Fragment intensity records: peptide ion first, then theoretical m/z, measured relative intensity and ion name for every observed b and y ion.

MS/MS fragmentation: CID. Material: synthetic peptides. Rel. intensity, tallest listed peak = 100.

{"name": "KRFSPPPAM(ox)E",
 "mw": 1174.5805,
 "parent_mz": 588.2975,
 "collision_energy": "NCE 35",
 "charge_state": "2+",
 "data": {"285.20": [5.26, "b2"], "295.10": [18.42, "y2"], "357.21": [5.26, "b6^2"], "405.73": [5.26, "b7^2"], "432.27": [13.16, "b3"], "441.25": [23.68, "b8^2"], "463.19": [21.06, "y4"], "514.77": [100.00, "b9^2"], "519.30": [34.20, "b4"], "524.25": [18.42, "y9^2"], "560.24": [26.32, "y5"], "616.36": [10.53, "b5"], "657.29": [63.13, "y6"], "713.41": [39.48, "b6"], "744.32": [2.63, "y7"], "810.46": [7.89, "b7"], "881.50": [44.73, "b8"], "1047.49": [5.26, "y9"]}}

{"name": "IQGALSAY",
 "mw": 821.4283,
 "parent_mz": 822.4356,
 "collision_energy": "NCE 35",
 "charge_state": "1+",
 "data": {"242.15": [4.00, "b2"], "299.17": [3.00, "b3"], "340.15": [2.00, "y3"], "370.21": [16.00, "b4"], "453.23": [8.00, "y4"], "483.29": [27.00, "b5"], "524.27": [5.00, "y5"], "570.32": [15.00, "b6"], "581.29": [18.01, "y6"], "641.36": [100.00, "b7"], "709.35": [5.00, "y7"]}}

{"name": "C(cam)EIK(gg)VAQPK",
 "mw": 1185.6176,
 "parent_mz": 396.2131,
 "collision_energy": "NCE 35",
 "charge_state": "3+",
 "data": {"147.11": [3.00, "y1"], "186.62": [1.00, "y3^2"], "222.13": [5.00, "y4^2"], "244.17": [18.01, "y2"], "271.67": [10.00, "y5^2"], "290.08": [10.00, "b2"], "323.15": [87.01, "b4^2"], "372.22": [10.00, "y3"], "372.69": [99.02, "b5^2"], "403.16": [13.00, "b3"], "408.21": [21.00, "b6^2"], "443.26": [100.00, "y4"], "449.28": [24.00, "y7^2"], "472.24": [21.00, "b7^2"], "513.80": [5.00, "y8^2"], "520.76": [3.00, "b8^2"], "542.33": [58.98, "y5"], "645.30": [6.00, "b4"], "744.37": [2.00, "b5"]}}

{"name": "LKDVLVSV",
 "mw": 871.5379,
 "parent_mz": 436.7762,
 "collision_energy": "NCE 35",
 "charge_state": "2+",
 "data": {"205.12": [64.99, "y2"], "242.19": [6.00, "b2"], "304.19": [14.00, "y3"], "334.72": [1.00, "b6^2"], "357.21": [1.00, "b3"], "378.24": [11.00, "b7^2"], "417.27": [13.00, "y4"], "456.28": [14.00, "b4"], "569.37": [21.00, "b5"], "631.37": [5.00, "y6"], "668.43": [100.00, "b6"], "755.47": [22.00, "b7"], "759.46": [3.00, "y7"]}}